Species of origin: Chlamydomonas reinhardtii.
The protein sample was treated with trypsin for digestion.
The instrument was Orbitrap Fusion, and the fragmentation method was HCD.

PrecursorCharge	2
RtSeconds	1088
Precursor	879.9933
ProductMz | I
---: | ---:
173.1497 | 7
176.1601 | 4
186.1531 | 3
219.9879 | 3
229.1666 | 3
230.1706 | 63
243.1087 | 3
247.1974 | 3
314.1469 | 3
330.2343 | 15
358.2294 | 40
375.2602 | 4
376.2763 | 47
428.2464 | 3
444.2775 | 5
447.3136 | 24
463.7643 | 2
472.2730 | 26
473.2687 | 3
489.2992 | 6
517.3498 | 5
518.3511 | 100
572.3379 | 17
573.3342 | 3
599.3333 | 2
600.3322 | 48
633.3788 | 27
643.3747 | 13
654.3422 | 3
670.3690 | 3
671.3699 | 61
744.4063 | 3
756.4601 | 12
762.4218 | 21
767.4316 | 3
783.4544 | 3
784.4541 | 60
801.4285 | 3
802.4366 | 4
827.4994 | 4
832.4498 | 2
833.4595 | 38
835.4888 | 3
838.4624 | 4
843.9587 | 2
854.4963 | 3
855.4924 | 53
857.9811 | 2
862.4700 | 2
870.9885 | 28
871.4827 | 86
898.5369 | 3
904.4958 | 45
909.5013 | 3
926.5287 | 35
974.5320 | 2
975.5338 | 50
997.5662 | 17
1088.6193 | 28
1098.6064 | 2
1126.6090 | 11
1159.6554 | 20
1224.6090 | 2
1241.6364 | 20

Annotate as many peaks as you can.
mz,ion
230.17,intact tag
243.11,NQ internal
314.15,NQA internal
330.23,a1
358.23,b1
376.28,y1
444.28,a2
447.31,y2
472.27,b2
518.35,y3
572.34,a3
600.33,b3
633.38,y4
643.37,a4
654.34,b4-NH3
671.37,b4
744.41,y5-H2O
756.46,a5
762.42,y5
767.43,b5-NH3
784.45,b5
827.50,a6
833.46,y6
838.46,b6-NH3
855.49,b6
870.99,precursor-H2O^2
871.48,precursor-NH3^2
898.54,a7
904.50,y7
909.50,b7-NH3
926.53,b7
975.53,y8
997.57,b8
1088.62,y9
1098.61,a9
1126.61,b9
1159.66,y10
1224.61,b10-NH3
1241.64,b10

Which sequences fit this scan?
[TMT6plex]-QNQALAAAEDAAK[TMT6plex]
Probability: 99%
Alternative assignments: nothing close

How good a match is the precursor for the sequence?
Theory gives m/z 879.9912; the error is then +2.4 ppm.

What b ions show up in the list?
b1, b2, b3, b4, b5, b6, b7, b8, b9 and b10.